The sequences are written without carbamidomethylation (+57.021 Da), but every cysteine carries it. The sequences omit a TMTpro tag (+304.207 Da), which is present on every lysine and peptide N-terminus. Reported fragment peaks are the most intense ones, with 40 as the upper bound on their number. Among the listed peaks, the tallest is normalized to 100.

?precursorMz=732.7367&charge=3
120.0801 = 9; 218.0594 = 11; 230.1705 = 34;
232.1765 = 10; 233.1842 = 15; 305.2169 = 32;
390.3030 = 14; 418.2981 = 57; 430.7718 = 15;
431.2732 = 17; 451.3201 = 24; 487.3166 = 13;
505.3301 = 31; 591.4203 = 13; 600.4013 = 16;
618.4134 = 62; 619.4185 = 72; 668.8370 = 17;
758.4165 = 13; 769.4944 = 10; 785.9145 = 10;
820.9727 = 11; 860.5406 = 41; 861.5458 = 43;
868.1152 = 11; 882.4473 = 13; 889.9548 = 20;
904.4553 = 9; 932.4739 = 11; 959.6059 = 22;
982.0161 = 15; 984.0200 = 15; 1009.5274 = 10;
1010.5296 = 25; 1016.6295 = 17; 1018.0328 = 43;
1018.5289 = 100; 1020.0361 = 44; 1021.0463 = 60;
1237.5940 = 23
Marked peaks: no assignments
Top candidate: unassigned
Neutral mass: 2195.188 Da

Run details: The specimen is from Homo sapiens. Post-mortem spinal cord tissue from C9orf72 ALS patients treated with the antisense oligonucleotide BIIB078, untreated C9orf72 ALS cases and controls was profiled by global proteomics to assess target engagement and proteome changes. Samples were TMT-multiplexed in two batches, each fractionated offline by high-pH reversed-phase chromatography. The sample: run type: fraction series; material: spinal cord tissue; extract: high-pH reversed-phase peptide fraction; fraction: 25. Digest: trypsin. Precursors were fragmented using HCD; instrument: Orbitrap Astral.